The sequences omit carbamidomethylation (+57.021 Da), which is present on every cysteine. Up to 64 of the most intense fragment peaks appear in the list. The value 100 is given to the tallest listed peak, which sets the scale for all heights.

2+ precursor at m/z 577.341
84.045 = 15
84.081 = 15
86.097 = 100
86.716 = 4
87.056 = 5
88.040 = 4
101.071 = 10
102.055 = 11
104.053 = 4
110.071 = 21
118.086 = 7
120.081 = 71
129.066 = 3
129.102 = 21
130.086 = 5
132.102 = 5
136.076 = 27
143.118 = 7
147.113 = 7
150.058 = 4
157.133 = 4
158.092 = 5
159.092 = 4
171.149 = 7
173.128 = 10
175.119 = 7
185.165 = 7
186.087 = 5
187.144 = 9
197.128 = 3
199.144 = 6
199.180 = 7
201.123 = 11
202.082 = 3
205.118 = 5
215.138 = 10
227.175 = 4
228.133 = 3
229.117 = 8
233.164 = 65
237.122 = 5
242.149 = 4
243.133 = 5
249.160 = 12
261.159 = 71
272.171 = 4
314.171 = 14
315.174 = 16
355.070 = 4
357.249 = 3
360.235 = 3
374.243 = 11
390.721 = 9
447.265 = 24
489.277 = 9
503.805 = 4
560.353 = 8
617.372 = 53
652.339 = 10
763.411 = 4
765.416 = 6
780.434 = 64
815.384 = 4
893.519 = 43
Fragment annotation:
84.081 → Imm-K-NH3
86.097 → Imm-L/I
120.081 → Imm-F
129.102 → y1-H2O
130.086 → y1-NH3
136.076 → Imm-Y
147.113 → y1
173.128 → internal LS-CO
199.180 → internal LL-CO
201.123 → internal LS
227.175 → internal LL
233.164 → a2
261.159 → b2
360.235 → y3
374.243 → b3
390.721 → y7++
447.265 → y4
503.805 → y9++
560.353 → y5
617.372 → y6
763.411 → y7-NH3
780.434 → y7
893.519 → y8
Peptide candidates:
  FLLYGLSGRK: 99%
PTMs: none; Theoretical neutral mass: 1152.6655 Da; Backbone bonds with an ion: 8 of 9; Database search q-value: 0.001; Protein match: Tenascin-X (TNXB, P22105); Residues: 3421-3430; Neutral mass: 1152.667 Da

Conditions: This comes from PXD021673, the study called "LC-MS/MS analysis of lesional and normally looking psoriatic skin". Source species: Homo sapiens. Punch biopsies homogenised in liquid nitrogen, SDC lysis with TCEP/chloroacetamide, trypsin digestion, SDB-RPS StageTip cleanup; nano-LC on C18 column (55 min gradient), Q Exactive Plus DDA with HCD, label-free MaxQuant quantification. Experimental condition: material: healthy skin; clinical group: healthy volunteer. Proteins were proteolysed with trypsin. Which fragmentation method? HCD.